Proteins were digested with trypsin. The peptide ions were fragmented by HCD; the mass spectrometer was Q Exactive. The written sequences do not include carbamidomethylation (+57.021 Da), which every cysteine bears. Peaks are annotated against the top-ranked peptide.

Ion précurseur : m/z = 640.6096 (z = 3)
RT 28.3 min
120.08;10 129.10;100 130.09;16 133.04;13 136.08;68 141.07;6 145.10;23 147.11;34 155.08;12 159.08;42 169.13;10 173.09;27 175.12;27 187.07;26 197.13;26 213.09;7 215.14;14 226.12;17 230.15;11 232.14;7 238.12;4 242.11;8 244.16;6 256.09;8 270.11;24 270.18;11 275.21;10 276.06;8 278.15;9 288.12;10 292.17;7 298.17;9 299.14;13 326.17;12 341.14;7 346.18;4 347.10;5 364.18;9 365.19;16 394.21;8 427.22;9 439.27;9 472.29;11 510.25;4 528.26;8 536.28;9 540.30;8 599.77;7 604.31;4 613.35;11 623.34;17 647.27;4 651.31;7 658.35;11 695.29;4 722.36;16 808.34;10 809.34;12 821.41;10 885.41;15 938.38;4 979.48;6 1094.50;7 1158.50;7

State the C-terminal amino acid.
Lysine, i.e. K.

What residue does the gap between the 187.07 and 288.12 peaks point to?
The residue matching the gap of 101.05 is threonine (T), residue mass 101.05.

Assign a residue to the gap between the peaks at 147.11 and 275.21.
With a residue mass of 128.09, lysine (K) matches the gap of 128.10.

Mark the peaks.
147.11 [y1+ +K] | 275.21 [y2+ +K] | 536.28 [y4+ +M(ox)N] | 651.31 [y5+ +D] | 722.36 [y6+ +A] | 885.41 [y7+ +Y] | 1158.50 [y10+ +DSA] | 695.29 [y12++ +AC] | 187.07 [b2+ +DA] | 288.12 [b3+ +T] | 129.10 [y1-H2O+] | 130.09 [y1-NH3+] | 472.29 [y4-CH4SO+] | 658.35 [y6-CH4SO+] | 821.41 [y7-CH4SO+] | 979.48 [y9-CH4SO+] | 808.34 [y15-NH3++] | 270.11 [b3-H2O+] | 341.14 [b4-H2O+] | 159.08 [a2+] | 347.10 [int(ACD)] | 133.04 [immonium C(cam)] | 136.08 [immonium Y]

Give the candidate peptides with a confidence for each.
DATATAACDSAYADM(ox)NKK (0.99)